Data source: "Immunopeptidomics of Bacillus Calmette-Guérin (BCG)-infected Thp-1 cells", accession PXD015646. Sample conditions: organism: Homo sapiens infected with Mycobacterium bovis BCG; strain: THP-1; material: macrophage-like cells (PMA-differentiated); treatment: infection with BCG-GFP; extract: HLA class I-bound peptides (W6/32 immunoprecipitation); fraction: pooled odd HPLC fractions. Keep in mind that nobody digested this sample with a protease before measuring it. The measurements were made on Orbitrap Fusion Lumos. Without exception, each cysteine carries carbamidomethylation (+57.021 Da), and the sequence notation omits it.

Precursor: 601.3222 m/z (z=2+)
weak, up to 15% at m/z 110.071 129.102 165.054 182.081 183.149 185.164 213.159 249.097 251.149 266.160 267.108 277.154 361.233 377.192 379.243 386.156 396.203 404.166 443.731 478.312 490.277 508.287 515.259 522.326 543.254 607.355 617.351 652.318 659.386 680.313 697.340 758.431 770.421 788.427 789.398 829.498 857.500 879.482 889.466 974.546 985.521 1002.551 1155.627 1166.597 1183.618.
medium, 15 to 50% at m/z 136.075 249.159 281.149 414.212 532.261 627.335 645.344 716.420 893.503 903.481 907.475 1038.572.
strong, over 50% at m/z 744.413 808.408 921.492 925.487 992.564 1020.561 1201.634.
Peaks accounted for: y1 +Y = 182.081, y2 +V = 281.149, y4 +KI = 522.326, y5 +H = 659.386, y6 +E = 788.427, y7 +H = 925.487, y8 +L = 1038.572, b2 +YL = 277.154, b3 +H = 414.212, b4 +E = 543.254, b5 +H = 680.313, b6 +K = 808.408, b7 +I = 921.492, b8 +V = 1020.561, y6-H2O = 770.421, y7-H2O = 907.475, b3-H2O = 396.203, b7-H2O = 903.481, b8-H2O = 1002.551, a2 = 249.159, a4 = 515.259, a5 = 652.318, a8 = 992.564, prec = 1201.634, IV-CO internal = 185.164, IV internal = 213.159, HE-H2O internal = 249.097, LH internal = 251.149, HK internal = 266.160, HE internal = 267.108, HKI internal = 379.243, HEH-H2O internal = 386.156, HEH internal = 404.166, HKIV internal = 478.312, EHKI internal = 508.287, HEHK internal = 532.261, imm H = 110.071, imm Y = 136.075
Best match: YLHEHKIVY - 99%
Modifications: none; Intensity explained: 76%; Bond coverage: 8 of 8; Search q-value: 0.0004; Source protein: Serine/threonine-protein kinase N2 (PKN2, Q16513); Observed mass: 1200.630 Da